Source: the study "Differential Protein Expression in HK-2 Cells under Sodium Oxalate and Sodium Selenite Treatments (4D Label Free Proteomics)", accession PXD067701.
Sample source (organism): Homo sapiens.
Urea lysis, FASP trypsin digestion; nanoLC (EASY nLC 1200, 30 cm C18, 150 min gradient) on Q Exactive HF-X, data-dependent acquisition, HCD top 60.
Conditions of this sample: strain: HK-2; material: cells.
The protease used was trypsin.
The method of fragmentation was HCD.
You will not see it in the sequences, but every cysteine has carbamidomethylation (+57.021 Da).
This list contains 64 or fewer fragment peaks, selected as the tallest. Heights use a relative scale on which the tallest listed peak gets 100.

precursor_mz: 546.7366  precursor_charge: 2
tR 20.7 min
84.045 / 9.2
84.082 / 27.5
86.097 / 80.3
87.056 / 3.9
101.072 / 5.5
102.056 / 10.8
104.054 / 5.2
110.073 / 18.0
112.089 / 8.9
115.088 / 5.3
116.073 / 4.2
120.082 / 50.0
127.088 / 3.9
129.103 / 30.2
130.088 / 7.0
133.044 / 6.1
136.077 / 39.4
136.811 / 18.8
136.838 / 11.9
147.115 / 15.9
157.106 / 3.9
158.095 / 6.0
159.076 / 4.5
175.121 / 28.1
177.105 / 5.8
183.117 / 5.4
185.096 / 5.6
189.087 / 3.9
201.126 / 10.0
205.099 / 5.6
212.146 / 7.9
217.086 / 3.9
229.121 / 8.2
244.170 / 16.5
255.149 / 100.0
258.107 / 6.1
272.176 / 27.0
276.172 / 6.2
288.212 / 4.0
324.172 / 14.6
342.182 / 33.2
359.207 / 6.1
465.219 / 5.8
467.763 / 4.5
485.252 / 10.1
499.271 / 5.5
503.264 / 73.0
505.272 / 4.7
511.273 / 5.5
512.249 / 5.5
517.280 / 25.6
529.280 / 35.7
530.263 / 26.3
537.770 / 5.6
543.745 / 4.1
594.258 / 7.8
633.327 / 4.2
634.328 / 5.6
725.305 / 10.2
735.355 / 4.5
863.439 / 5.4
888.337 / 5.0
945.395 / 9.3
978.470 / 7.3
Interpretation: FGYMECSAK (probable, 95%)
PTMs: only the fixed ones; Monoisotopic mass: 1091.4416 Da; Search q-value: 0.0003; Organism: Homo sapiens; Neutral mass: 1091.459 Da; Cleavage: one end was not made by the enzyme
What each peak is:
imm. E-H2O	84.045
imm. K-NH3	84.082
imm. E	102.056
imm. M	104.054
imm. F	120.082
y1-H2O	129.103
y1-NH3	130.088
imm. C(cam)	133.044
imm. Y	136.077
y1	147.115
a2	177.105
y2-NH3	201.126
b2	205.099
y4	465.219
y5	594.258
y6	725.305
y8	945.395